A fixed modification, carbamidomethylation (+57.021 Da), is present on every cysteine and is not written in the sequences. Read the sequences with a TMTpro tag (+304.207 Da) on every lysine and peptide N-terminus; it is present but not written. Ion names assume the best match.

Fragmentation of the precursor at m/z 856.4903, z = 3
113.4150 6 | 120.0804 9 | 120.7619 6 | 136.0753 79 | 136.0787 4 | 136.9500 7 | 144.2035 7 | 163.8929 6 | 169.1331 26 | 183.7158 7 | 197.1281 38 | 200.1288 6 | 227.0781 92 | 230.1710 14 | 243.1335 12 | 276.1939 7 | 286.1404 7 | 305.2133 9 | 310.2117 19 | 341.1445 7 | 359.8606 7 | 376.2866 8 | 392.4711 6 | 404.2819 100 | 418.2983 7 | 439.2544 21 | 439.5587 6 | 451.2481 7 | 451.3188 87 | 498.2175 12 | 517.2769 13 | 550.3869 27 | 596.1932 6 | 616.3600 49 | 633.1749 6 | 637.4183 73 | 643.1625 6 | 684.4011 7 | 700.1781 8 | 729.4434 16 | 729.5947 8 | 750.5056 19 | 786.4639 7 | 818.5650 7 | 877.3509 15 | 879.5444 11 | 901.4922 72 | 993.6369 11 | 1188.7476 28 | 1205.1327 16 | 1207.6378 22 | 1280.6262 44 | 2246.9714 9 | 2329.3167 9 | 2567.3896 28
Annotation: y1 (451.3188) | y2 (550.3869) | y3 (637.4183) | y4 (750.5056) | y5 (879.5444) | y8 (1188.7476) | b1 (404.2819) | b3 (616.3600) | b4 (729.4434) | b5 (786.4639) | b6 (901.4922) | b9 (1280.6262) | a1 (376.2866) | int VP-CO (169.1331) | int VP (197.1281) | int IE (243.1335) | int DIG (286.1404) | int PVI (310.2117) | int PVIE (439.2544) | int PDIGD (498.2175) | imm Y (136.0753) | cleaved tag (305.2133)
Candidates, best first:
1. VPDIGDYTDVPVIEISVK	firm
Formula: C105[13C]14H193N21[15N]4O36
Theoretical neutral mass: 2566.4391 Da
Backbone bonds with an ion: 12 of 17
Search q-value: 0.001

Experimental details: The digesting enzyme was trypsin. Mass spectrometer: Orbitrap Exploris 480. Charge deconvolution was applied to those fragments whose charge was readable.